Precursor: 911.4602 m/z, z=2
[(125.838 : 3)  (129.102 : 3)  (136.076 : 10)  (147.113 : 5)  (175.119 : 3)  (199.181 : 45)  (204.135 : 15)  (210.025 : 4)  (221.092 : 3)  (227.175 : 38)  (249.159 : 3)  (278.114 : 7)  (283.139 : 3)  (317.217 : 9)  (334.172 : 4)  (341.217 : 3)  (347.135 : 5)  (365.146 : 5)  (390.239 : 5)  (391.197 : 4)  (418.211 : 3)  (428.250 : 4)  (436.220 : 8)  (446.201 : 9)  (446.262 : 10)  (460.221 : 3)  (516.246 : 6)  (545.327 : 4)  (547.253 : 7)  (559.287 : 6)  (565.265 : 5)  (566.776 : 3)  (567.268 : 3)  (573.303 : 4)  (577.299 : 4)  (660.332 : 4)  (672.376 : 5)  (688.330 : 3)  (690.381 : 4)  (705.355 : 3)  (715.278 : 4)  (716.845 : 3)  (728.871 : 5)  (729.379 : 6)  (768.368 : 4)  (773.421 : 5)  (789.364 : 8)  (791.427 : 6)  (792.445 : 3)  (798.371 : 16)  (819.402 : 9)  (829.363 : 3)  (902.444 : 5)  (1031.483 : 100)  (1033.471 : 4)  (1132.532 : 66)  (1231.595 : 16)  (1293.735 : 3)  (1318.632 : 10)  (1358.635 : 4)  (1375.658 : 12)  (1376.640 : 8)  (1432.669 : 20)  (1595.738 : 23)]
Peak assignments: y1-H2O 129.102; immonium Y 136.076; y1 147.113; a2 199.181; y2 204.135; int. YG 221.092; b2 227.175; int. YGG 278.114; y3 317.217; int. YGGS 365.146; b3 390.239; int. IYGG 391.197; y4-H2O 428.250; y4 446.262; y9++ 516.246; y5 545.327; y10++ 566.776; b6-H2O 573.303; b7-H2O 672.376; y13++ 688.330; b7 690.381; y6 705.355; y14++ 716.845; b8-H2O 773.421; y15-H2O++ 789.364; b8 791.427; y15++ 798.371; y7 819.402; p-H2O++ 902.444; y9 1031.483; y10 1132.532; y11 1231.595; y12 1318.632; b13-H2O 1358.635; y13 1375.658; b13 1376.640; y14 1432.669; y15 1595.738
Peptide candidates:
* IIYGGSVTPDNC[Carbamidomethyl]VELGK (0.99)
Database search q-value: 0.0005
Taxon: Pristionchus pacificus
Precursor neutral mass: 1820.906 Da

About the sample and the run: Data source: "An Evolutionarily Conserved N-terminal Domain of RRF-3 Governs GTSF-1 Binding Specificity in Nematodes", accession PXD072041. Organisms in this study: Caenorhabditis briggsae and Pristionchus pacificus. Sample conditions: material: whole animals (gravid adults); genotype: wild type; treatment: IgG control (rabbit IgG); time: adult; extract: immunoprecipitation. Peptides were produced with trypsin as the protease. The peptide ions were fragmented by HCD; the mass spectrometer was Q Exactive Plus.